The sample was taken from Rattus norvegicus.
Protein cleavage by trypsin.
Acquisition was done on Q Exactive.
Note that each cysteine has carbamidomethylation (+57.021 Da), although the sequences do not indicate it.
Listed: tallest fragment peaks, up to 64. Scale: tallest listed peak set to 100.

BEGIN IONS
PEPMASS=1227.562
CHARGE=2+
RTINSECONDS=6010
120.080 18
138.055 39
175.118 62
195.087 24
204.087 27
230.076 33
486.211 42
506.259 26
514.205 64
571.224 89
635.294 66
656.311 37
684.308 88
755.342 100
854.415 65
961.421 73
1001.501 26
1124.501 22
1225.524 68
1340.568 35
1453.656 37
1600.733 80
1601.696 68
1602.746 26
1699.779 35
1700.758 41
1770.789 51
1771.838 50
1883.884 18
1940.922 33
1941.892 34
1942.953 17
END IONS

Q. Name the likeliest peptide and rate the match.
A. DNFHGLAVFLDTYPNDETTER, confident

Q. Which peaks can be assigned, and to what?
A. 175.118 y1, 506.259 y4, 635.294 y5, 961.421 y8, 1124.501 y9, 1225.524 y10, 1340.568 y11, 1453.656 y12, 1600.733 y13, 1699.779 y14, 1770.789 y15, 1883.884 y16, 1940.922 y17, 230.076 b2, 514.205 b4, 571.224 b5, 684.308 b6, 755.342 b7, 854.415 b8, 1001.501 b9, 486.211 a4, 656.311 a6, 195.087 HG internal, 120.080 immonium F

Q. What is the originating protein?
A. Lman2 protein (Lman2, B0BNG3), residues 154 to 174.

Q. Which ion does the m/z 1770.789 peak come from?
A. The peak at m/z 1770.789 is the ion y15, which here means the last 15 residues (AVFLDTYPNDETTER), charge 1+.

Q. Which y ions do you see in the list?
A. y1, y4, y5, y8, y9, y10, y11, y12, y13, y14, y15, y16 and y17.